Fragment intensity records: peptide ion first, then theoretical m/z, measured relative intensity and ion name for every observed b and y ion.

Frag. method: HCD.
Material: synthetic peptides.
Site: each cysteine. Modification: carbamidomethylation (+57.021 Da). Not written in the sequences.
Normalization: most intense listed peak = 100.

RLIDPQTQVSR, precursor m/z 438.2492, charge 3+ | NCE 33
175.12 11 y1
262.15 12 y2
270.19 6 b2
361.22 19 y3
383.28 11 b3
408.22 2 y7++
489.28 18 y4
498.30 100 b4
590.33 38 y5
595.36 6 b5
718.38 4 y6
723.41 8 b6
824.46 1 b7

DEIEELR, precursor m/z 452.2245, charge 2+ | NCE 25
175.12 6 y1
245.08 67 b2
288.20 14 y2
330.19 16 y5++
358.16 6 b3
417.25 21 y3
546.29 92 y4
659.37 100 y5

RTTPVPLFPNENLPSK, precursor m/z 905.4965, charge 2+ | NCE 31
147.11 13 y1
234.14 20 y2
331.20 100 y3
359.20 4 b3
444.28 7 y4
555.32 35 b5
558.32 5 y5
626.84 3 b11++
740.40 16 b13++
765.46 21 b7
898.46 27 y8
912.53 71 b8
1045.53 9 y9
1123.63 3 b10
1252.67 14 b11
1255.67 9 y11
1366.71 16 b12
1451.79 32 y13
1479.80 29 b13

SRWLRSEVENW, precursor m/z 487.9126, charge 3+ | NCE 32
205.10 45 y1
244.14 7 b2
319.14 3 y2
350.21 9 b5++
393.72 3 b6++
430.22 4 b3
458.24 83 b7++
507.78 26 b8++
572.30 86 b9++
629.32 100 b10++

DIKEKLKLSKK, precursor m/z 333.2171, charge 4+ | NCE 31
147.11 44 y1
181.62 4 y3++
229.12 2 b2
238.17 5 y4++
275.21 13 y2
302.21 7 y5++
358.76 11 y6++
362.24 100 y3
367.92 34 y9+++
405.61 11 y10+++
422.80 10 y7++
475.32 40 y4
486.26 4 b4
487.32 37 y8++
551.37 27 y9++
603.42 16 y5
716.50 13 y6
844.60 4 y7
973.64 2 y8